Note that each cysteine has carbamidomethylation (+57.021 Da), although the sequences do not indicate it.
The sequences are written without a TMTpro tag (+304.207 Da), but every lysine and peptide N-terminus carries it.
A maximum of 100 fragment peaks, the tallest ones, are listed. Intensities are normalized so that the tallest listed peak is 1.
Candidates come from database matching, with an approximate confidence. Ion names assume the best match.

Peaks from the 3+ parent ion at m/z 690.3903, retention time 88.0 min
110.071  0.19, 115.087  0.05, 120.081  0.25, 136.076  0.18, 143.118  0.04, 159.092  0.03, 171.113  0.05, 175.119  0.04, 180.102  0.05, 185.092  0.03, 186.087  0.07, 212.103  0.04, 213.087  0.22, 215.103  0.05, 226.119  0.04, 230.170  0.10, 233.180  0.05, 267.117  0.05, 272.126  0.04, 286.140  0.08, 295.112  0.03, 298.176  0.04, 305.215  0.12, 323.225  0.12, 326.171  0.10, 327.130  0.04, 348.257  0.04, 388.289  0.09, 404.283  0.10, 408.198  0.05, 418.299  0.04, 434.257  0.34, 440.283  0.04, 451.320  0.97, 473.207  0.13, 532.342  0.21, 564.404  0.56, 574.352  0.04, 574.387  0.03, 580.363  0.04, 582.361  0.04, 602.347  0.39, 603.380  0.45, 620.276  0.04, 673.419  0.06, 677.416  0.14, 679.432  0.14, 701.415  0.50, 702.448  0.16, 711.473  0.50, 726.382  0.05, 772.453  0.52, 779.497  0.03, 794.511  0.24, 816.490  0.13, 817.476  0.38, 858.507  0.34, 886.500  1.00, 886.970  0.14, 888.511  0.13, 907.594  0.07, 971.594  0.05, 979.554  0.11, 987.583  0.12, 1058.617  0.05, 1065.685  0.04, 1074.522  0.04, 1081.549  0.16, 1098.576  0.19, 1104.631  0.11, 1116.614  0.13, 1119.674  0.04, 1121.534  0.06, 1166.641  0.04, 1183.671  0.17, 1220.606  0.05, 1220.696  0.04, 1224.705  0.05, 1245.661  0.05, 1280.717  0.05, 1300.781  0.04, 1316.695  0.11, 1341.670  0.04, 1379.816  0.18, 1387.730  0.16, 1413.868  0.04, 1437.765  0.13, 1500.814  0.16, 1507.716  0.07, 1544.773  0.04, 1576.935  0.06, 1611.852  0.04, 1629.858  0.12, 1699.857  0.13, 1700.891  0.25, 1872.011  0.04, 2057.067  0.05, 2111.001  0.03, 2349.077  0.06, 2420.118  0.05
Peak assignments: y1 +K = 451.320; y2 +I = 564.404; y3 +F = 711.473; y4 +M(+15.99) = 858.507; y5 +I = 971.594; y7 +PD = 1183.671; b1 +E = 434.257; b3 +PA = 602.347; b4 +V = 701.415; b5 +A = 772.453; b6 +N = 886.500; b8 +PD = 1098.576; y4-CH4SO = 794.511; y5-CH4SO = 907.594; y7-CH4SO = 1119.674; y7-NH3 = 1166.641; b8-NH3 = 1081.549; b10-NH3 = 1341.670; a3 = 574.352; a4 = 673.419; AV-CO internal = 143.118; AV internal = 171.113; PD-CO internal = 185.092; AN internal = 186.087; NP internal = 212.103; PD internal = 213.087; M(+15.99)F-CO internal = 267.117; M(+15.99)F internal = 295.112; PDI internal = 326.171; NPD internal = 327.130; IM(+15.99)F internal = 408.198; PDIM(+15.99) internal = 473.207; PDIM(+15.99)F internal = 620.276; immonium F = 120.081; whole tag = 305.215
Candidates, best first:
- EPAVANPDIM(+15.99)FIK: 99%
Modifications: oxidation on M10
Elemental formula: C82[13C]14H155N17[15N]4O26S
Precursor error: -1.6 ppm

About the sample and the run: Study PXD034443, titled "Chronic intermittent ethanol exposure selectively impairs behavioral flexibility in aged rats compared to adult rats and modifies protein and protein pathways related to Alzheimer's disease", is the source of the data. Sampled organism(s): Rattus norvegicus. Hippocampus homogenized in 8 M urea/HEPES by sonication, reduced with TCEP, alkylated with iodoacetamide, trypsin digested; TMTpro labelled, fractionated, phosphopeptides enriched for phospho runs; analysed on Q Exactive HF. Sample details: material: hippocampus; time: young adult (8 weeks old at start); tmt mix: ethanol gavage and water gavage rats; fraction: 1. Digestion was done with trypsin. The data come from Q Exactive HF.